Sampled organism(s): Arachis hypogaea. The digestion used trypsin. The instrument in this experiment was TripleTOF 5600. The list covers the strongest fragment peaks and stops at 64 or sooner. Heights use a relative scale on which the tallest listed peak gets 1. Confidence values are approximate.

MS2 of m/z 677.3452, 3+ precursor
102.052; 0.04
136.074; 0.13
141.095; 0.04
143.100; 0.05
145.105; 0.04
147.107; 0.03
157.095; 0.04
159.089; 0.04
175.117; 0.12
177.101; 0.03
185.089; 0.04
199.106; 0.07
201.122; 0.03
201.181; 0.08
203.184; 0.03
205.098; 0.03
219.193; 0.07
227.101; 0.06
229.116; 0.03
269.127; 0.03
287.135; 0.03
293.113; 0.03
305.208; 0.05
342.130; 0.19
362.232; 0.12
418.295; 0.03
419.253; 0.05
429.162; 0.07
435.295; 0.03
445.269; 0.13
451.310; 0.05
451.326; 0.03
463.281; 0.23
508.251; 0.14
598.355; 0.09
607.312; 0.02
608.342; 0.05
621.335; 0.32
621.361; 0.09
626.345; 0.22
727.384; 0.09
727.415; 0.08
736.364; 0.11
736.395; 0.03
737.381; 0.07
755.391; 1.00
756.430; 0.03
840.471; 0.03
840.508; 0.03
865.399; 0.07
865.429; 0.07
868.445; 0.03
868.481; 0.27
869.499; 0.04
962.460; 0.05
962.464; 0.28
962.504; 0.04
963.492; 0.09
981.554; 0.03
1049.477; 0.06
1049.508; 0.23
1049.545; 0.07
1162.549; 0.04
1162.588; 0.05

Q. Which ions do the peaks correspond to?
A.
y1	175.12
y4	508.25
y5	621.34
y6	736.36
y7	865.40
y8	962.46
y9	1049.48
y10	1162.59
b1	362.23
b2	463.28
b3	626.35
b4	755.39
b5	868.48
b6	981.55
y2-NH3	287.14
b2-H2O	445.27
b3-H2O	608.34
b4-H2O	737.38
a2	435.30
a3	598.36
a5	840.47
internal GF-CO	177.10
internal PE-CO	199.11
internal IS	201.12
internal GF	205.10
internal PE	227.10
internal YE	293.11
internal PED	342.13
internal SPED	429.16
imm Y	136.07

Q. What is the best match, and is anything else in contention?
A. (+304.21)-GTYEIISPEDIGFER [firm, 99%]

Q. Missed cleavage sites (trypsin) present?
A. Zero.

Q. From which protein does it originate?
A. 2-isopropylmalate synthase (Ahy_B09g099473, A0A444XTV0), residues 393 to 407 (other genes whose proteins hold it: 3).

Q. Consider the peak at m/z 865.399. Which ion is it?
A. At m/z 865.399 the ion is y7, which denotes the last 7 residues (EDIGFER), charge 1+.